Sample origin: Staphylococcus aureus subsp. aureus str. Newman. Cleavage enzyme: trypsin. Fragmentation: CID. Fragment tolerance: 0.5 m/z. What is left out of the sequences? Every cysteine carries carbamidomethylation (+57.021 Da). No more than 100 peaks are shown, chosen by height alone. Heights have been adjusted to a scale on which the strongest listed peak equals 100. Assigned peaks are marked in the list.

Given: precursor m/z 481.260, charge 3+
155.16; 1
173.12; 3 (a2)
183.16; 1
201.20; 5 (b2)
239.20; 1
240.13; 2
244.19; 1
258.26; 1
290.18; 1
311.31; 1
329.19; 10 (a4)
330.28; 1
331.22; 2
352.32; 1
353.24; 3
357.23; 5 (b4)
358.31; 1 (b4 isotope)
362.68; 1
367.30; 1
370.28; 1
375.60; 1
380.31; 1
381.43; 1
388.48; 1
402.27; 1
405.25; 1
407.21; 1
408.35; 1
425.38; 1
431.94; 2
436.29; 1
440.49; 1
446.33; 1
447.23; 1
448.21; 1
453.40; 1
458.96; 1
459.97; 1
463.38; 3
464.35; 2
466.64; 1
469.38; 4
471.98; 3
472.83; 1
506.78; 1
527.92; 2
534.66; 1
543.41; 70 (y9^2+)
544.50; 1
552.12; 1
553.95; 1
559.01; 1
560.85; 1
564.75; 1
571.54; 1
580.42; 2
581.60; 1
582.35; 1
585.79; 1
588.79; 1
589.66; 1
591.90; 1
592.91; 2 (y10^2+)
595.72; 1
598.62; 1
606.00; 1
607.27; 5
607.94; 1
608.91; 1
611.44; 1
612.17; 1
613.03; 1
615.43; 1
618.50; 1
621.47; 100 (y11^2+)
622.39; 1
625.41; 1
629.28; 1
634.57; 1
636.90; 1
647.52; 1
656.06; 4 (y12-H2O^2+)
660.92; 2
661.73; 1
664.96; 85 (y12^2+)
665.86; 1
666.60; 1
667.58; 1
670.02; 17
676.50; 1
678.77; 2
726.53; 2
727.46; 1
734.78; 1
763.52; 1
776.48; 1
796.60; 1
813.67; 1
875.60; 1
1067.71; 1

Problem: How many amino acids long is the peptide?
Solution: Residue count: 13.

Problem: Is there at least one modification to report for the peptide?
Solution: No modification to report.

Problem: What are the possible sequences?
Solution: {"ISGVPIVDNKEDR": "99%"}

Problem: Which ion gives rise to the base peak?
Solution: That's y11^2+ at m/z 621.47, in other words the last 11 residues (GVPIVDNKEDR), charge 2+.